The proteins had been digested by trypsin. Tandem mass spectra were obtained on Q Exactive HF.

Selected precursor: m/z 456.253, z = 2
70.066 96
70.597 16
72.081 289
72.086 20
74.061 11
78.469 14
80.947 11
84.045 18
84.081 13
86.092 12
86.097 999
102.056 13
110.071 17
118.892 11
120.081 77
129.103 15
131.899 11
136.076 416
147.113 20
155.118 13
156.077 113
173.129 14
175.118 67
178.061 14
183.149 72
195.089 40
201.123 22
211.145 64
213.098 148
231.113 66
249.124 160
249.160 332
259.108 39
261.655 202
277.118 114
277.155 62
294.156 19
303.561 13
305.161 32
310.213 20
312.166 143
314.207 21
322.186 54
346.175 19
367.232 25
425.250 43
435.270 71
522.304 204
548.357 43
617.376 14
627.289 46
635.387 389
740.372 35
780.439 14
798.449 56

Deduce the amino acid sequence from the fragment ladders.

The precursor is at m/z 456.253, its charge is 2+, and its neutral mass is 910.491 Da.

From the C-terminus, the y series, with water plus one proton (19.018) as its origin:
y1 156.077: +137.059 = H
y2 213.098: +57.021 = G
y3 312.166: +99.068 = V
y4 425.250: +113.084 = L/I
y5 522.304: +97.054 = P
y6 635.387: +113.083 = L/I
Step from the final y ion to the whole peptide (MH+): 276.11 = a gap that fits E + F (order open)

Combined: [276.11 Da]LPLVGH. These steps give only the mass of each gap. Leu and Ile weigh the same, so both are written L.

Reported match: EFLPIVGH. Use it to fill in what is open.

Gap 276.11 -> EF (276.111)
Whole peptide: calculated 910.491 Da, measured 910.491.

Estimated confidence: high
Fragment annotation: {"P immonium": 70.066, "V immonium": 72.081, "E-H2O immonium": 84.045, "L/I immonium": 86.097, "a1": 102.056, "H immonium": 110.071, "F immonium": 120.081, "y1": 156.077, "int(LP-CO)": 183.149, "y2-H2O": 195.089, "int(LP)": 211.145, "y2": 213.098, "a2": 249.124, "b2-H2O": 259.108, "y5^2": 261.655, "b2": 277.118, "y3-H2O": 294.156, "int(PIV)": 310.213, "y3": 312.166, "int(PIVG)": 367.232, "y4": 425.250, "y5": 522.304, "y6": 635.387}